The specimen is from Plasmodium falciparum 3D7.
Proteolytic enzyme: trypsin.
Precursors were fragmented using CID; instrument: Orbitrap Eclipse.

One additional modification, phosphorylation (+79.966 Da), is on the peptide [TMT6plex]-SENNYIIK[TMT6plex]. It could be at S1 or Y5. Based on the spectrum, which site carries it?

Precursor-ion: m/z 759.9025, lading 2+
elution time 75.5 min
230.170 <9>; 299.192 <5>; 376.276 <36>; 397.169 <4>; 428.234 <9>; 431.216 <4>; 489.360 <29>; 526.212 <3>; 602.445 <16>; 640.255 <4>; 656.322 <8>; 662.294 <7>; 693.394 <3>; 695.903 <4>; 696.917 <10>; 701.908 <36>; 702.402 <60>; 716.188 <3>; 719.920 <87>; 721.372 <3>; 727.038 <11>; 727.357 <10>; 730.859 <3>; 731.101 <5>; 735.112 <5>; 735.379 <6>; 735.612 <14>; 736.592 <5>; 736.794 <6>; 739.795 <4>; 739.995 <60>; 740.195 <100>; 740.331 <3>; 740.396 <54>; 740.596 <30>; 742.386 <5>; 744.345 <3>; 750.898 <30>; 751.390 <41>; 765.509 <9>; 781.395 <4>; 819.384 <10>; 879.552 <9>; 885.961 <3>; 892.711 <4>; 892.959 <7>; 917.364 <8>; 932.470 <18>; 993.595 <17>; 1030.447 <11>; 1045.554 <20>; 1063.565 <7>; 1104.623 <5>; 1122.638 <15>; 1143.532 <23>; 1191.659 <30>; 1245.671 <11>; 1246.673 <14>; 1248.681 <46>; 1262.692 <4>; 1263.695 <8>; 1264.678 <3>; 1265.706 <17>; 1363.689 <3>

y5 at 879.552, y6 at 993.595 and y7 at 1122.638 can be matched with the modification on S1, but not with it on Y5. The modification lies on S1, hence [TMT6plex]-S[Phospho]ENNYIIK[TMT6plex].

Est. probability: 0.99
Peak labels: 230.170 -> intact tag, 376.276 -> y1, 397.169 -> b1, 428.234 -> b2-H3PO4, 489.360 -> y2, 526.212 -> b2, 602.445 -> y3, 640.255 -> b3, 656.322 -> b4-H3PO4, 750.898 -> parent-H2O(2+), 751.390 -> parent-NH3(2+), 765.509 -> y4, 819.384 -> b5-H3PO4, 879.552 -> y5, 917.364 -> b5, 932.470 -> b6-H3PO4, 993.595 -> y6, 1030.447 -> b6, 1045.554 -> b7-H3PO4, 1104.623 -> y7-H2O, 1122.638 -> y7, 1143.532 -> b7